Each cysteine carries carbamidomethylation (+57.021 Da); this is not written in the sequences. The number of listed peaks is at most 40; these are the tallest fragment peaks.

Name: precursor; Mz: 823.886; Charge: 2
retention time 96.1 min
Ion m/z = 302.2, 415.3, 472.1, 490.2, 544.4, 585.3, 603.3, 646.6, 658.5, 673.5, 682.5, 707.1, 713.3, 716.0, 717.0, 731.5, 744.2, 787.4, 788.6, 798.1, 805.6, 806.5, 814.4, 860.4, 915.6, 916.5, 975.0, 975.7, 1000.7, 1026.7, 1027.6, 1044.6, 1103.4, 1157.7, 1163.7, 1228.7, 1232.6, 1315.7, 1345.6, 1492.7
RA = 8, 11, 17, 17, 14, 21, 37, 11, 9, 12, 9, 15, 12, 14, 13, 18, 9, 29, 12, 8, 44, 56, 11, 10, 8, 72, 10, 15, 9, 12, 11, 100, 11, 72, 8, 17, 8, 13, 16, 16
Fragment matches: 302.2 [y2] | 415.3 [y3] | 490.2 [b5] | 544.4 [y4] | 585.3 [b6-H2O] | 603.3 [b6] | 658.5 [y11(2+)] | 673.5 [y5] | 707.1 [y12-H2O(2+)] | 713.3 [b7-H2O] | 716.0 [y12(2+)] | 731.5 [b7] | 787.4 [y6] | 788.6 [y6 iso1] | 860.4 [b8] | 916.5 [y7] | 1044.6 [y8] | 1103.4 [b10] | 1157.7 [y9] | 1228.7 [y10] | 1232.6 [b11] | 1315.7 [y11] | 1345.6 [b12] | 1492.7 [b13]
First choice: DTDSALQENEELFK(+8.01) [0.99]
Matched intensity: 69%
Bond coverage: 12 of 13
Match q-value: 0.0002
Residues whose order the peaks leave open: D1-T2

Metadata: Derived from Staphylococcus aureus subsp. aureus str. Newman. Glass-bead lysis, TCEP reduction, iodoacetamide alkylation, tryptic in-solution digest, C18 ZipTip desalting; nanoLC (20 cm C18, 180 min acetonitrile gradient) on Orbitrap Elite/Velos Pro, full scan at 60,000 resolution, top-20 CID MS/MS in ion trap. The protease used was trypsin. Fragment ions were generated by CID. MS2 resolution: low (0.5 m/z tolerance).